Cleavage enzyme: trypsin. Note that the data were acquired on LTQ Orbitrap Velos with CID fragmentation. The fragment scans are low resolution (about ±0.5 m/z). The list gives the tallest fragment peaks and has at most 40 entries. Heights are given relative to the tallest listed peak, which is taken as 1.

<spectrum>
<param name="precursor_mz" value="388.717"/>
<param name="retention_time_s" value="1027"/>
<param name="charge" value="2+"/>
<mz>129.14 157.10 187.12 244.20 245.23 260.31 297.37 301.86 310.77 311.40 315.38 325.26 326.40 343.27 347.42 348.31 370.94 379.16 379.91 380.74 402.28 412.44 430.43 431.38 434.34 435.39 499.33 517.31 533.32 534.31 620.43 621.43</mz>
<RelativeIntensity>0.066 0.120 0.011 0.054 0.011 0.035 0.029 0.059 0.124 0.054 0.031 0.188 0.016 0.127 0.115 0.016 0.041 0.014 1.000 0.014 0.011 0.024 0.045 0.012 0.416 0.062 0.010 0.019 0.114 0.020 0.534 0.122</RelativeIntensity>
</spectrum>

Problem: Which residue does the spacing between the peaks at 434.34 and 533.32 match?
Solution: The two peaks differ by 98.98; this matches valine (V), residue mass 99.07.

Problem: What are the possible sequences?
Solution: GVSVSSAR[+14.0157] (0.99)

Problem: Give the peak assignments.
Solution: 260.31 = y2, 347.42 = y3, 434.34 = y4, 533.32 = y5, 620.43 = y6, 310.77 = y6^2+, 157.10 = b2, 244.20 = b3, 343.27 = b4, 430.43 = b5, 517.31 = b6, 301.86 = y6-18^2+, 325.26 = b4-18, 412.44 = b5-18, 499.33 = b6-18, 129.14 = a2, 379.91 = prec-18^2+, 431.38 = b5 M+1, 435.39 = y4 M+1, 534.31 = y5 M+1, 621.43 = y6 M+1

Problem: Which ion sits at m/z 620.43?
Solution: The annotation at m/z 620.43 is y6, which stands for the last 6 residues (SVSSAR), charge 1+.

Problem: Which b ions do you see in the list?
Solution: b2, b3, b4, b5 and b6.

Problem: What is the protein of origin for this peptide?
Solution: Keratin, type I cytoskeletal 19 (KRT19, P08727), residues 44 to 51.

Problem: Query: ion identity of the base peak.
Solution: mz=379.91; ion=prec-18^2+; description=the whole peptide after loss of water